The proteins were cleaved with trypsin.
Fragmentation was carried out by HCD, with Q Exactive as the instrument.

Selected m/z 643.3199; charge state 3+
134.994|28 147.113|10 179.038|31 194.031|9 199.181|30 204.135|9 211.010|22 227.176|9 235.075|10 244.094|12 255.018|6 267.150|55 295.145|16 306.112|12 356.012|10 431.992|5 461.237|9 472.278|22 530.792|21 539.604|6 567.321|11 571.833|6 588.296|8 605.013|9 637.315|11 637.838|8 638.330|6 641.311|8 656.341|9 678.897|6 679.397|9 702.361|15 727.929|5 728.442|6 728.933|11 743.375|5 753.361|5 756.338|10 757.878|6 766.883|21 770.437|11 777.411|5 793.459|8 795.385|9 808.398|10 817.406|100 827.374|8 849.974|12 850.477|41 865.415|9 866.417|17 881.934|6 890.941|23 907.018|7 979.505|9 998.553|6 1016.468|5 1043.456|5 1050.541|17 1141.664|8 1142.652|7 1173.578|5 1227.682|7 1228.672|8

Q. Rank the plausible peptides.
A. FFTEEVDSRKIDQEGK
Match probability: 99%

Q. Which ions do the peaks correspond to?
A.
mz,ion
147.113,y_1
204.135,y_2
461.237,y_4
530.792,y_9++
637.838,y_11++
702.361,y_12++
766.883,y_13++
817.406,y_14++
890.941,y_15++
295.145,b_2
757.878,y_13-H2O++
808.398,y_14-H2O++
881.934,y_15-H2O++
267.150,a_2
637.315,prec-H2O+++

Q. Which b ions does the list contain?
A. b2.

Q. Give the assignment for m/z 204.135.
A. Identity of m/z 204.135: y_2 - the last 2 residues (GK), charge 1+.

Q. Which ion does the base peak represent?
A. m/z 817.406 is due to y_14++, that is, the last 14 residues (TEEVDSRKIDQEGK), charge 2+.